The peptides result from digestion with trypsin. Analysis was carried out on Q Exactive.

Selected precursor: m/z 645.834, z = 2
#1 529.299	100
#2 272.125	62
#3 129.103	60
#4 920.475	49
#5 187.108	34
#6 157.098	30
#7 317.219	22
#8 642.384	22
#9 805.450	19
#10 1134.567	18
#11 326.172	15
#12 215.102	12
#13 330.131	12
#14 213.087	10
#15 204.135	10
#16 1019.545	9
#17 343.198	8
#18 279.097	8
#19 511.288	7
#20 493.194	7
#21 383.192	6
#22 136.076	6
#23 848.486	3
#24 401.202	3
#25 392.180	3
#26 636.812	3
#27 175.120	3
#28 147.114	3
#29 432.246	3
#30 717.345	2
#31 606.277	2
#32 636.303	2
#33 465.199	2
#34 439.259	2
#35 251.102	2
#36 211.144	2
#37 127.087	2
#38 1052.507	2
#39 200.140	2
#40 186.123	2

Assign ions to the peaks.
| m/z | ion |
|---|---|
| 147.114 | y1+ |
| 204.135 | y2+ |
| 317.219 | y3+ |
| 432.246 | y4+ |
| 529.299 | y5+ |
| 642.384 | y6+ |
| 805.450 | y7+ |
| 920.475 | y8+ |
| 1019.545 | y9+ |
| 1134.567 | y10+ |
| 157.098 | b2+ |
| 272.125 | b3+ |
| 186.123 | y2-H2O+ |
| 187.108 | y2-NH3+ |
| 511.288 | y5-H2O+ |
| 129.103 | a2+ |
| 211.144 | int LP |
| 213.087 | int PD |
| 215.102 | int VD |
| 251.102 | int DY-CO |
| 279.097 | int DY |
| 326.172 | int LPD |
| 330.131 | int DVD |
| 383.192 | int PDLG |
| 392.180 | int DYL |
| 439.259 | int LPDL |
| 493.194 | int DVDY |
| 136.076 | immonium Y |

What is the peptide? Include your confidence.
GVDVDYLPDLGK - firm, 99%